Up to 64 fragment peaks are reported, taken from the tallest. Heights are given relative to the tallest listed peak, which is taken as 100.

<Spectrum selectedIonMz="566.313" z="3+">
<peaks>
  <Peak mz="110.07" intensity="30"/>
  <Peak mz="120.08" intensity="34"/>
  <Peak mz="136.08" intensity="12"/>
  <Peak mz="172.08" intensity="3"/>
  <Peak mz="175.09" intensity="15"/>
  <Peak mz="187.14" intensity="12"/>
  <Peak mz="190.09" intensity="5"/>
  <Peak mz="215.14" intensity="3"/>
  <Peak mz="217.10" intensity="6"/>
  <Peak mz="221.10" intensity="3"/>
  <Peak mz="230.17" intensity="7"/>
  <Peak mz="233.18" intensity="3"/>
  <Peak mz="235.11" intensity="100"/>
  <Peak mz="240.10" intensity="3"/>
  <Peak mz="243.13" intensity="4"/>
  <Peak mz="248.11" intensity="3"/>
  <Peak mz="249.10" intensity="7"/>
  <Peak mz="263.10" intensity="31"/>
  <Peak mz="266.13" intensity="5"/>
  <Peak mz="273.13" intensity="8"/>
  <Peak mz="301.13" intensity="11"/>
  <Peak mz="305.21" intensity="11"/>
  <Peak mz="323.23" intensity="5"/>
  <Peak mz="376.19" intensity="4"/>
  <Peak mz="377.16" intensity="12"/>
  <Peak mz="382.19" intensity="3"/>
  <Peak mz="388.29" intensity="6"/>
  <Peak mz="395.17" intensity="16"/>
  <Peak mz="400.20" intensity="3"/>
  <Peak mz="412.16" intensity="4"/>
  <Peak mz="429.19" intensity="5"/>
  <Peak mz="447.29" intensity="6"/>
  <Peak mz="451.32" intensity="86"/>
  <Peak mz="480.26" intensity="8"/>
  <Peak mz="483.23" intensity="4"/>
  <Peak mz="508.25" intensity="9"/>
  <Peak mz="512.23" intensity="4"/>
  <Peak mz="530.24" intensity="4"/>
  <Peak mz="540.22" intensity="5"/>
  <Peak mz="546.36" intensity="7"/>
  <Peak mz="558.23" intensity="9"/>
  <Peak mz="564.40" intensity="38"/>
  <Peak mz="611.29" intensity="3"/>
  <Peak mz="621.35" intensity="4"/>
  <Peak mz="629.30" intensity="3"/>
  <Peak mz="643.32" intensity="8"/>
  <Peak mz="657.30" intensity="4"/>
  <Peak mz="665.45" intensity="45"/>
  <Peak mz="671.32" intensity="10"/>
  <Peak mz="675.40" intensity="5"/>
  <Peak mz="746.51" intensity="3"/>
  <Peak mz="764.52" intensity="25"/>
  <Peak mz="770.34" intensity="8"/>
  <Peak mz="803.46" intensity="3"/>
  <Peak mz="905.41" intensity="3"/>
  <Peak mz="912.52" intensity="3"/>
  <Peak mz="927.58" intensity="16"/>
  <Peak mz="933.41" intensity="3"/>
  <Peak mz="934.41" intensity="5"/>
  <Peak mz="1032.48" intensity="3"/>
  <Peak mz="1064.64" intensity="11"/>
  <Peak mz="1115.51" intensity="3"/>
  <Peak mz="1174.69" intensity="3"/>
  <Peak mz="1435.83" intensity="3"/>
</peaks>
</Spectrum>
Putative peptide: DFIEQHYVTLK[+304.2071] (0.99)
Molecular formula: C73[13C]7H122N16[15N]2O22
Intensity explained: 78%
Bond coverage: 8 of 10
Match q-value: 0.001
Protein match: NADH dehydrogenase [ubiquinone] 1 alpha subcomplex subunit 2 (NDUFA2, A0A9F5J3Q8)
Residues: 38-48
Taxon: Python bivittatus
Observed mass: 1695.917 Da
Annotation:
| m/z | ion |
|---|---|
| 451.32 | y1 |
| 564.40 | y2 |
| 665.45 | y3 |
| 764.52 | y4 |
| 927.58 | y5 |
| 1064.64 | y6 |
| 263.10 | b2 |
| 376.19 | b3 |
| 770.34 | b6 |
| 933.41 | b7 |
| 1032.48 | b8 |
| 746.51 | y4-H2O |
| 1174.69 | y7-H2O |
| 1115.51 | b9-H2O |
| 235.11 | a2 |
| 905.41 | a7 |
| 187.14 | int TL-CO |
| 215.14 | int TL |
| 243.13 | int IE |
| 266.13 | int QH |
| 273.13 | int HY-CO |
| 301.13 | int HY |
| 377.16 | int EQH-H2O |
| 395.17 | int EQH |
| 400.20 | int HYV |
| 429.19 | int QHY |
| 508.25 | int IEQH |
| 558.23 | int EQHY |
| 110.07 | imm H |
| 120.08 | imm F |
| 136.08 | imm Y |
| 305.21 | intact tag |

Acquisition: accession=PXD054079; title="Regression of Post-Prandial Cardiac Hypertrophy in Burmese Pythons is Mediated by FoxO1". Sample species: Python bivittatus. Conditions of this sample: material: heart ventricle tissue; mixed: pooled feeding timepoints (TMT multiplex). The enzyme used for digestion was trypsin. These spectra were measured on Q Exactive HF-X. Multiply charged fragments may be listed at their singly charged m/z, since the data were charge-deconvoluted.